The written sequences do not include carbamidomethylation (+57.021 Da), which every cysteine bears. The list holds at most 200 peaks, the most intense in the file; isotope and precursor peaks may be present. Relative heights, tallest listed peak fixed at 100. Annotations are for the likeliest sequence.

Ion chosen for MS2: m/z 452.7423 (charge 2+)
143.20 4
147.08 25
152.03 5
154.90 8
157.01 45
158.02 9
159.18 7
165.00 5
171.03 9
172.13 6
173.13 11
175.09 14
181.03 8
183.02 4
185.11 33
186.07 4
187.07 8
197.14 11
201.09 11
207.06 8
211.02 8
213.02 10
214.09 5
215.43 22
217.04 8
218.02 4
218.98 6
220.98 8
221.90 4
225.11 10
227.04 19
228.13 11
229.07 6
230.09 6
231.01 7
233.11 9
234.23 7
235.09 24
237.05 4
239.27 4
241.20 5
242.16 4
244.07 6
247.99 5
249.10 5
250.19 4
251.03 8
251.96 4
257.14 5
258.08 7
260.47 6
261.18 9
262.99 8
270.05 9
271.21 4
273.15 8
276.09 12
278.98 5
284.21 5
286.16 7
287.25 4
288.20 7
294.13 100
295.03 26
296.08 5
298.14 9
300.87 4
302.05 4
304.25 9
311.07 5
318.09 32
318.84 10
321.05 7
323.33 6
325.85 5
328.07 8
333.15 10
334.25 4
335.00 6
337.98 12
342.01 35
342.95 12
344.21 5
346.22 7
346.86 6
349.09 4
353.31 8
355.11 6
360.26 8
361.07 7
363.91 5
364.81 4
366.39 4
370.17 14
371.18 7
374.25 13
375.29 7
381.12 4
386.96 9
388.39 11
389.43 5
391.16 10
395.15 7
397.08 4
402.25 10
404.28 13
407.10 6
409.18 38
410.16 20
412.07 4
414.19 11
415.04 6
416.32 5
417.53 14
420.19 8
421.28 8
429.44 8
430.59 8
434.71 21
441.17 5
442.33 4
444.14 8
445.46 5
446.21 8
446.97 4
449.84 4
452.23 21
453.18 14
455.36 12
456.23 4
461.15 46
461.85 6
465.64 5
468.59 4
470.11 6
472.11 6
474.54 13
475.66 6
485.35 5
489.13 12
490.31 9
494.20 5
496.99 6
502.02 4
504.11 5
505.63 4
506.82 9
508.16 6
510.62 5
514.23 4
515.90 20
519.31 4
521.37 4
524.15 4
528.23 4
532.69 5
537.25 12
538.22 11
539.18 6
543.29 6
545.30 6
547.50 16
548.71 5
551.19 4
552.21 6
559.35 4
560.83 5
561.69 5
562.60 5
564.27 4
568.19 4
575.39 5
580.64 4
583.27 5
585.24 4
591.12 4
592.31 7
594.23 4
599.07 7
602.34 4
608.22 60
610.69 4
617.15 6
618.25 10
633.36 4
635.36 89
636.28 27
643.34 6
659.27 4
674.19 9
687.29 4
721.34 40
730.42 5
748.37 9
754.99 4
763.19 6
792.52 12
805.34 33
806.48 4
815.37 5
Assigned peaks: 147.08 (y1 +K); 294.13 (y2 +F); 409.18 (y3 +D); 538.22 (y4 +E); 635.36 (y5 +P); 318.09 (y5(2+)); 748.37 (y6 +L); 805.34 (y7 +G); 157.01 (b2 +VG); 270.05 (b3 +L); 276.09 (y2-H2O); 391.16 (y3-H2O); 618.25 (y5-NH3); 636.28 (y5+i); 806.48 (y7+i)
Putative peptide: VGLPEDFK, high, 99%
PTMs: none
Theoretical neutral mass: 903.4702 Da
Precursor error: -0.2 ppm
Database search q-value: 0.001
Protein's organism: Filifactor alocis
Observed mass: 903.470 Da

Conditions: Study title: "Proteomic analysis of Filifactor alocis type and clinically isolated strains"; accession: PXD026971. Sample origin: Filifactor alocis. Conditions of this sample: material: cells; medium: fastidious anaerobe agar; time: 3 days; extract: tryptic digest (PreOmics iST). Proteins were digested with trypsin. Acquired on Orbitrap Fusion with HCD. Fragment tolerance: 0.5 m/z.